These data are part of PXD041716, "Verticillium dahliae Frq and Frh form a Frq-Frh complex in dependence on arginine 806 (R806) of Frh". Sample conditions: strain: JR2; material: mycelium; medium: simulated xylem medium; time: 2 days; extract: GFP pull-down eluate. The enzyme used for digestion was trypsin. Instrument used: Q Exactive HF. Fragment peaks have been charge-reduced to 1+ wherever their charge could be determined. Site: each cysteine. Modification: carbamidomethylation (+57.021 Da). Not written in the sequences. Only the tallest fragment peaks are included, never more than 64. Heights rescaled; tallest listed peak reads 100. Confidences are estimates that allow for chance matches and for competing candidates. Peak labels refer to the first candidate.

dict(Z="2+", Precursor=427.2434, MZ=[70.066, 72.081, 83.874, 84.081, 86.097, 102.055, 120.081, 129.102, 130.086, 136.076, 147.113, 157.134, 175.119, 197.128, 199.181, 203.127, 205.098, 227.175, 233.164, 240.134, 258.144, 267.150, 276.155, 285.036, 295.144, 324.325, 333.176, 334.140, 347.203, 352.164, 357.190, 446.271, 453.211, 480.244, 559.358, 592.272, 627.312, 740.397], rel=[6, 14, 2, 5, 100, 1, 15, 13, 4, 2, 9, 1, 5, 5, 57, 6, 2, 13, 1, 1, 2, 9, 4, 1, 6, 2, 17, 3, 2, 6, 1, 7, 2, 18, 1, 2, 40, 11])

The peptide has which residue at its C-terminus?
Lysine (K).

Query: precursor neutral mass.
852.472 Da, where the mass equals 2 times (m/z − 1.00728).

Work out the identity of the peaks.
84.08 = K-NH3 immonium | 86.10 = L/I immonium | 102.06 = E immonium | 120.08 = F immonium | 129.10 = y1-H2O | 130.09 = y1-NH3 | 147.11 = y1 | 199.18 = a2 | 205.10 = FG internal | 227.18 = b2 | 258.14 = y2-H2O | 267.15 = FF-CO internal | 276.16 = y2 | 295.14 = FF internal | 333.18 = y3 | 334.14 = FGE internal | 352.16 = FFG internal | 480.24 = y4 | 627.31 = y5 | 740.40 = y6

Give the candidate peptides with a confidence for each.
LLFFGEK
Posterior probability: 99%

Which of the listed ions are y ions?
y1, y2, y3, y4, y5 and y6.

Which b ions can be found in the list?
b2.

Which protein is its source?
Meiotic expression up-regulated protein 6 PH domain-containing protein (VDGE_06856, A0A444S836), residues 146 to 152 (not unique: other genes encoding it, 1).

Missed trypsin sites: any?
No missed cleavages.